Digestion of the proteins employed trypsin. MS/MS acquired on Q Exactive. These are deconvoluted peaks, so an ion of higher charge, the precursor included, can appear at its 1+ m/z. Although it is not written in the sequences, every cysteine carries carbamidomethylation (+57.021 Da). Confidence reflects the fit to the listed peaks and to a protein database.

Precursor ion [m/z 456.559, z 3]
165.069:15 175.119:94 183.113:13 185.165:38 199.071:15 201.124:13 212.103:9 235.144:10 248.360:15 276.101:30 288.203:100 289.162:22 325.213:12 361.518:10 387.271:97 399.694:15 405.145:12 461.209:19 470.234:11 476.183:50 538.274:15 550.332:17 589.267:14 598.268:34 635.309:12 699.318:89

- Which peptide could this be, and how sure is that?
  M[Oxidation]QEALDNYVIR
Match probability: 99%

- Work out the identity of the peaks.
  m/z 175.12: y1+
m/z 212.10: b2-CH4SO+
m/z 276.10: b2+
m/z 288.20: y2+
m/z 387.27: y3+
m/z 405.15: b3+
m/z 476.18: b4+
m/z 538.27: y9-NH3++
m/z 550.33: y4+
m/z 589.27: b5+

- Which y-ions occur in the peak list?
  y1, y2, y3 and y4.

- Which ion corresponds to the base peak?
  m/z: 288.203 | Ion: y2+ | Description: the last 2 residues (IR), charge 1+

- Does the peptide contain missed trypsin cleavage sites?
  The peptide contains none.

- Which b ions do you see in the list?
  b2, b3, b4 and b5.